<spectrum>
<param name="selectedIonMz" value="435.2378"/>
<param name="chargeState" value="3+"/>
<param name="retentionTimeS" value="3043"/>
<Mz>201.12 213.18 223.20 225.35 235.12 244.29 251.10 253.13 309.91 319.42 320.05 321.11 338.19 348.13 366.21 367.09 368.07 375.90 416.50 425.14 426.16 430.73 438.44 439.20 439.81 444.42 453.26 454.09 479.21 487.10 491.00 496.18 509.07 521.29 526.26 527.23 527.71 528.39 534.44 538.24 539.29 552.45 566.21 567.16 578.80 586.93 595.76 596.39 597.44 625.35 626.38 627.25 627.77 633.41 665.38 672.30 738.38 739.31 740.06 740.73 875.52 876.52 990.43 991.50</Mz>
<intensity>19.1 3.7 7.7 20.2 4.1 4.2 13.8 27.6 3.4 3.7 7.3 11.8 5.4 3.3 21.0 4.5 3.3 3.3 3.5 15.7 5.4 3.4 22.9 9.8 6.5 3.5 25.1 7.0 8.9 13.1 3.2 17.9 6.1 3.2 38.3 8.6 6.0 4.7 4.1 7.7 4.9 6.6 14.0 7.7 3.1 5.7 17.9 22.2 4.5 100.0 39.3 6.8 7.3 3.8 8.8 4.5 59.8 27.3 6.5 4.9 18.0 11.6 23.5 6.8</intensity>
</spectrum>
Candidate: LSIDHIVSTYR - confident, 99%
Mods: none | Monoisotopic mass: 1302.6932 Da | Error: -1.2 ppm | Intensity explained: 57% | Bonds covered: 9 of 10 | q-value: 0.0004 | Precursor neutral mass: 1302.692 Da | Order not fixed by the main ion series: Y10-R11
Annotation: 201.12 -> b2 | 321.11 -> y2-NH3 | 338.19 -> y2 | 438.44 -> y7++ | 439.20 -> y3 | 496.18 -> y8++ | 526.26 -> y4 | 527.23 -> y4 M+1 | 552.45 -> y9++ | 566.21 -> b5 | 595.76 -> y10++ | 625.35 -> y5 | 626.38 -> y5 M+1 | 738.38 -> y6 | 739.31 -> y6 M+1 | 875.52 -> y7 | 876.52 -> y7 M+1 | 990.43 -> y8 | 991.50 -> y8 M+1

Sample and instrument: Organism(s): Arabidopsis thaliana. Sample details: genotype: DCS5 overexpression (YFP tag); treatment: immunoprecipitation bait DCS5 (YFP tag). Proteins were subjected to digestion with trypsin. Instrument = Orbitrap Fusion; fragmentation = HCD. Fragment tolerance: 0.5 m/z.